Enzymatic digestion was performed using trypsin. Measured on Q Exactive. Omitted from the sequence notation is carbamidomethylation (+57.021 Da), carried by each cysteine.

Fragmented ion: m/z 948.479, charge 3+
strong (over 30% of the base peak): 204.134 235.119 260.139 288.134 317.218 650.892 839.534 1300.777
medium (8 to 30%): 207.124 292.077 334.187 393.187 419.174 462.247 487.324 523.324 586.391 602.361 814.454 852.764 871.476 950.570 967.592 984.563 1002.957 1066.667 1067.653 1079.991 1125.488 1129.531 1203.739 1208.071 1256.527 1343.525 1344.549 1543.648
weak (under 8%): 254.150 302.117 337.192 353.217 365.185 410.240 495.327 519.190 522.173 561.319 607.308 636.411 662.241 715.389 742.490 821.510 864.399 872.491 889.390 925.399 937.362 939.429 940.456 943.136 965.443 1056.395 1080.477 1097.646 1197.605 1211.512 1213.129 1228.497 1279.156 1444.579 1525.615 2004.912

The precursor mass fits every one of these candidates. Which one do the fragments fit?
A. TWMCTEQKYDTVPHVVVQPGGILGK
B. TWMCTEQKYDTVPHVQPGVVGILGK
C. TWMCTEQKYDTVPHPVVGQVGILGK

B, which is TWMCTEQKYDTVPHVQPGVVGILGK. b and y ion matches: 18 for A, 25 for B and 19 for C.

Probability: 99%
Peak labels: 204.134 (y2+); 317.218 (y3+); 487.324 (y5+); 586.391 (y6+); 742.490 (y8+); 839.534 (y9+); 967.592 (y10+); 1066.667 (y11+); 1203.739 (y12+); 602.361 (y12++); 1300.777 (y13+); 650.892 (y13++); 1213.129 (y22++); 852.764 (y23+++); 288.134 (b2+); 419.174 (b3+); 937.362 (b7+); 1228.497 (b9+); 1343.525 (b10+); 1444.579 (b11+); 1543.648 (b12+); 889.390 (b14++); 2004.912 (b16+); 1002.957 (b16++); 1079.991 (b18++); 1129.531 (b19++); 950.570 (y10-NH3+); 662.241 (b5-H2O+); 1525.615 (b12-H2O+); 260.139 (a2+); 207.124 (internal PH-CO); 235.119 (internal PH); 254.150 (internal PGV); 292.077 (internal MC); 334.187 (internal VPH); 353.217 (internal PGVV); 410.240 (internal PGVVG); 462.247 (internal PHVQ); 519.190 (internal CTEQ); 523.324 (internal PGVVGI)